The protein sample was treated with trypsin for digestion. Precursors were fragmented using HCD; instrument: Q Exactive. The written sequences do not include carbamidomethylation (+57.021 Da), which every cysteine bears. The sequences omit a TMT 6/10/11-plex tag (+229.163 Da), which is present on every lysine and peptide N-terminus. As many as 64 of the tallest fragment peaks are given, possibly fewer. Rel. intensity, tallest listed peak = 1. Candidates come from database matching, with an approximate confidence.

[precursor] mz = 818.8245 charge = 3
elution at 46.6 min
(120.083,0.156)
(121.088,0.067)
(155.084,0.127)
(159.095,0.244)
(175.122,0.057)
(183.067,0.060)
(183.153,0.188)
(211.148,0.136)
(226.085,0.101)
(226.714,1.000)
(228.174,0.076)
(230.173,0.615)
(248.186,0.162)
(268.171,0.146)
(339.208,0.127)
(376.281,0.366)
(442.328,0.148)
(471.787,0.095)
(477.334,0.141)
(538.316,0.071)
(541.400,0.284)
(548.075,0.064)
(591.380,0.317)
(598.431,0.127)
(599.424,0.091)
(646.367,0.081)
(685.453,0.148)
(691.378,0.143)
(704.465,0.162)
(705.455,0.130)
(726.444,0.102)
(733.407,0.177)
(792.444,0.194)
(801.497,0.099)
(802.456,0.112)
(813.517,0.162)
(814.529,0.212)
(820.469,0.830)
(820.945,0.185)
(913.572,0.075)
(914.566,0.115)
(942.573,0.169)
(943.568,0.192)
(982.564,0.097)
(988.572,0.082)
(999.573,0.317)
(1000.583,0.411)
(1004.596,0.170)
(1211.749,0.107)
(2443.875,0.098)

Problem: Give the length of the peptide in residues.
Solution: It has 18 residues.

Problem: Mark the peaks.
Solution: y1 +K 376.281 | y2 +T 477.334 | y3 +N 591.380 | y4 +I 704.465 | y6 +WN 1004.596 | b2 +VL 442.328 | b3 +V 541.400 | b4 +G 598.431 | b5 +S 685.453 | b6 +Q 813.517 | b7 +E 942.573 | b8 +G 999.573 | y5-17 801.497 | b8-17 982.564 | a7 914.566 | internal-GPL 268.171 | internal-PLQ 339.208 | imm(W) 159.095 | tag ion 230.173 | b4 M+1 599.424 | b7 M+1 943.568

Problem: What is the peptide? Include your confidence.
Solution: VLVGSQEGPLQLWNINTK (0.99)

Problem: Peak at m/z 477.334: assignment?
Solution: The ion y2 accounts for m/z 477.334: the last 2 residues (TK), charge 1+.

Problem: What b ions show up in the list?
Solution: b2, b3, b4, b5, b6, b7 and b8.